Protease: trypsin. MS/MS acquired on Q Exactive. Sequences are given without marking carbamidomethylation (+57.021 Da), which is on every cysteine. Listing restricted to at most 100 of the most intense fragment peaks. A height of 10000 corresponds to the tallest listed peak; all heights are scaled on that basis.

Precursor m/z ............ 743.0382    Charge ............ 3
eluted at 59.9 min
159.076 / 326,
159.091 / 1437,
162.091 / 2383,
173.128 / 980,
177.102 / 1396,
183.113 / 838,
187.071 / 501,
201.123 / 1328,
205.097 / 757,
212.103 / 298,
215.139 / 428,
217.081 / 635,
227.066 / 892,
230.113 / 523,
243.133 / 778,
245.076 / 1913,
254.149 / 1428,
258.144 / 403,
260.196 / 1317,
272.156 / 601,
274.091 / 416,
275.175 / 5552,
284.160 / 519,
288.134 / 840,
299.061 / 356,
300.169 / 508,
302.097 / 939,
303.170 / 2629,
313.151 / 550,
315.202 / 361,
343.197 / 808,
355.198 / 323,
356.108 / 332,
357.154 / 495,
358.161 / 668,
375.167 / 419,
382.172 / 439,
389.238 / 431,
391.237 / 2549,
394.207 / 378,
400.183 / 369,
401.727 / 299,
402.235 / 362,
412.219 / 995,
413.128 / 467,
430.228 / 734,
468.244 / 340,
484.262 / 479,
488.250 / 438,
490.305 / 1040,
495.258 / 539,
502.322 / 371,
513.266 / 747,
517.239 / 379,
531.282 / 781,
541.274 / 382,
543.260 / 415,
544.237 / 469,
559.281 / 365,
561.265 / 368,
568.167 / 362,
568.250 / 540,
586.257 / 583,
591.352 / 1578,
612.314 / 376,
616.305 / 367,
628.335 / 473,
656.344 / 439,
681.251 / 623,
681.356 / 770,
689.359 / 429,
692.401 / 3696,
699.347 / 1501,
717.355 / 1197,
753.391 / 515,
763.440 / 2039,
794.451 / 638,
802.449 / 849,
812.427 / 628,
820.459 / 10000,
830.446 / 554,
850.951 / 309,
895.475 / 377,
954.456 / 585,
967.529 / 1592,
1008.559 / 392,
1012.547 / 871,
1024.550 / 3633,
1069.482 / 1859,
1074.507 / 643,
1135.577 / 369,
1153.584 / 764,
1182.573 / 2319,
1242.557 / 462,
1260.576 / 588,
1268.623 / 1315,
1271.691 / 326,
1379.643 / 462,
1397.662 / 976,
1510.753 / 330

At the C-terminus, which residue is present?
Lysine [K].

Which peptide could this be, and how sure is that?
LSAASTWLEDEGFGATTVMLK
ID confidence: 0.99

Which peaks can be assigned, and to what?
ion	m/z
y2	260.20
y3	391.24
y4	490.31
y5	591.35
y6	692.40
y7	763.44
y8	820.46
y9	967.53
y9^2	484.26
y10	1024.55
y11	1153.58
y12	1268.62
y13	1397.66
y14	1510.75
b2	201.12
b3	272.16
b4	343.20
b5	430.23
b6	531.28
b7	717.36
b8	830.45
b10	1074.51
b12	1260.58
y8-18	802.45
y8-18^2	401.73
y11-18	1135.58
y13-18	1379.64
b2-18	183.11
b3-18	254.15
b5-18	412.22
b6-18	513.27
b8-18	812.43
b12-18	1242.56
a2	173.13
a4	315.20
a5	402.24
a7	689.36
internal SA	159.08
internal GF-28	177.10
internal EG	187.07
internal GF	205.10
internal SAA-18	212.10
internal LE-28	215.14
internal ED-28	217.08
internal ED-18	227.07
internal SAA	230.11
internal LE	243.13
internal ED	245.08
internal TW	288.13
internal WL	300.17
internal DEG	302.10
internal STW-18	357.15
internal LED	358.16
internal STW	375.17
internal STWL	488.25
internal WLED	544.24
immonium W	159.09

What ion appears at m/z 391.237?
The signal at m/z 391.237 corresponds to y3, namely the last 3 residues (MLK), charge 1+.

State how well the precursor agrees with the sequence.
The error is +2.2 ppm, given a calculated m/z of 743.0366.